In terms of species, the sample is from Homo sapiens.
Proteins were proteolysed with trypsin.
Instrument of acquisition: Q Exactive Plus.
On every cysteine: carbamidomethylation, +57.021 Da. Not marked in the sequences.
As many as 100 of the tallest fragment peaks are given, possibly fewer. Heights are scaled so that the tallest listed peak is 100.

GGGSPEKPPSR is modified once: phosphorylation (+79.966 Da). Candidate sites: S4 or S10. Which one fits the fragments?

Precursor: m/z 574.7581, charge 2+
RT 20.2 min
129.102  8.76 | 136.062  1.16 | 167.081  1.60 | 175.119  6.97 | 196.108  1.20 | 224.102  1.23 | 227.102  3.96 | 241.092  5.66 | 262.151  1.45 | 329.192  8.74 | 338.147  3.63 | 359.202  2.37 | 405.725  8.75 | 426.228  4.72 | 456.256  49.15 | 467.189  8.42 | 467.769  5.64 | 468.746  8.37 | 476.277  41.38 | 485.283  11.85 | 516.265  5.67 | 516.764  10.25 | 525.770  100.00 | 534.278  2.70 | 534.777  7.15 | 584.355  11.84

Looking at y7 2+ at 405.725, y4 at 456.256 and y5 at 584.355, the match is with S4, not with S10. Site: S4. Peptide: GGGS[+79.9663]PEKPPSR.

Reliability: secure, 99%
Peak assignments: 175.119: y1 | 227.102: internal PE | 241.092: b4-H3PO4 | 262.151: y2 | 338.147: b5-H3PO4 | 359.202: y3 | 405.725: y7 2+ | 456.256: y4 | 467.189: b6-H3PO4 | 468.746: y9-H3PO4 2+ | 525.770: precursor-H3PO4 2+ | 584.355: y5